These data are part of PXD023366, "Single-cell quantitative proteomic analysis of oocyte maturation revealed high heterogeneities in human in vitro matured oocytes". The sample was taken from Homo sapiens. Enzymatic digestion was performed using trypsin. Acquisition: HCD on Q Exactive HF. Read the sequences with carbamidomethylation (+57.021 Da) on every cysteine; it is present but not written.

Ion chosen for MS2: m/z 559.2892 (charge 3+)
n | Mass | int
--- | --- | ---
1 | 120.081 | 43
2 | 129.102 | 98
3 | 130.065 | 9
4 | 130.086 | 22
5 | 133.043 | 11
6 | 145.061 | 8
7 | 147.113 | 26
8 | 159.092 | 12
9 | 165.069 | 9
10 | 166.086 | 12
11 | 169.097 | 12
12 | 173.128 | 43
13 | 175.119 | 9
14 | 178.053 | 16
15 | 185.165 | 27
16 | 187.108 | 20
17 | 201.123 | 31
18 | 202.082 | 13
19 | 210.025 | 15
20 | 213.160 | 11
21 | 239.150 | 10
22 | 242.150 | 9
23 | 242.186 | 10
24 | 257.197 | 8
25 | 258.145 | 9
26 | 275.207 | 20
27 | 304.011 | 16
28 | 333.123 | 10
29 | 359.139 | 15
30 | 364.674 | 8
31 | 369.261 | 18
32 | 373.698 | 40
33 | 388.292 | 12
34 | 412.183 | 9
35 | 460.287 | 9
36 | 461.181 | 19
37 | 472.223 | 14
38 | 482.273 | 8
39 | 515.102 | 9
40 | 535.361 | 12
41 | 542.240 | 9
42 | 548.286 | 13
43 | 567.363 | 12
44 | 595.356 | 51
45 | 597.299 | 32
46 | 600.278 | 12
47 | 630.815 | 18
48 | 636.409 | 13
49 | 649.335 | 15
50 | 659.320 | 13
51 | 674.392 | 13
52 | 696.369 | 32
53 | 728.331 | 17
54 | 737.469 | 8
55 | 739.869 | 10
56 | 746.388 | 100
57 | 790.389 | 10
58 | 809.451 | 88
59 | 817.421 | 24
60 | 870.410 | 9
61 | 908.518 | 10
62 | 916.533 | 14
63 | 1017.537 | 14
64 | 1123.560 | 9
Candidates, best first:
1. SGGMQVVSLAPTCLQK [very high]
Mods: only the fixed ones | Theoretical neutral mass: 1674.8433 Da | Mass error: +1.5 ppm | Matched intensity: 38% | Cleavages seen: 10 of 15 | Species: Homo sapiens | Precursor neutral mass: 1674.846 Da | Stretches of unproven order: S1-G2, S8-L9, C13-Q15
Annotated peaks: 129.102 [y1-H2O], 130.086 [y1-NH3], 133.043 [imm(C(cam))], 145.061 [b2], 147.113 [y1], 202.082 [b3], 258.145 [y2-NH3], 333.123 [b4], 359.139 [int(PTC)], 373.698 [y6²⁺], 461.181 [b5], 472.223 [int(PTCL)], 542.240 [b6-H2O], 548.286 [y4], 600.278 [int(PTCLQ)], 649.335 [y5], 659.320 [b7], 746.388 [y6], 817.421 [y7], 1017.537 [y9]
Likely interfering peptide: LVRPEVDVM(+15.99)CTAFHDNEETFLKK (5+), giving 213.160 [b2], 275.207 [y2], 369.261 [b3], 388.292 [y3], 535.361 [y4], 595.356 [b5], 636.409 [y5], 809.451 [b7], 908.518 [b8], 1123.560 [y9]